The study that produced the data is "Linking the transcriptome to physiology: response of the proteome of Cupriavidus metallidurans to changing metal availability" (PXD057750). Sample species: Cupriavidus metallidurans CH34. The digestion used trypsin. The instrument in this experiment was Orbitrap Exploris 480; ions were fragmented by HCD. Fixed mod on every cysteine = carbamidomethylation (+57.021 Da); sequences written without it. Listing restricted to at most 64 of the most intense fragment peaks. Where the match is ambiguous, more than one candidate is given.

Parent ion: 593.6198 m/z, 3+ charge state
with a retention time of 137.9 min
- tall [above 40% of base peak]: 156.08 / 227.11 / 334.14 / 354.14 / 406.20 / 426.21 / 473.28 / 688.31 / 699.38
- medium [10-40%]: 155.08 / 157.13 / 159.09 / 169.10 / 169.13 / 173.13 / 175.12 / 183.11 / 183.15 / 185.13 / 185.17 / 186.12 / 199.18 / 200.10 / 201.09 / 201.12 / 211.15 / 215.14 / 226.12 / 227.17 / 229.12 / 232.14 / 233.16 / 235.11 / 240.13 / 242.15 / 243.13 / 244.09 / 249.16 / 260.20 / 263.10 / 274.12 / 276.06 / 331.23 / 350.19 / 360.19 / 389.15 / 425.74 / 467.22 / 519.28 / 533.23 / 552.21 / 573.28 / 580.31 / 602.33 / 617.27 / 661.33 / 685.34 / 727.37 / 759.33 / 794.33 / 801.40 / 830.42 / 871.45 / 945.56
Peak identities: 156.08 y1 | 215.14 a2 | 227.11 y2 | 243.13 b2 | 334.14 int. DFA | 389.15 int. LCD | 406.20 b3 | 426.21 y4 | 519.28 b4 | 552.21 int. YLCD | 573.28 y5 | 688.31 y6 | 794.33 b6 | 801.40 y7
Likeliest peptide: IEYLCDLALDFAQAH
Chance of being right: 99%
Modifications: only the fixed ones; Elemental formula: C80H119N19O25S; Share of listed intensity explained: 33%; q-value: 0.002; Organism: Cupriavidus metallidurans; Observed mass: 1777.838 Da; Specificity: one end was not made by the enzyme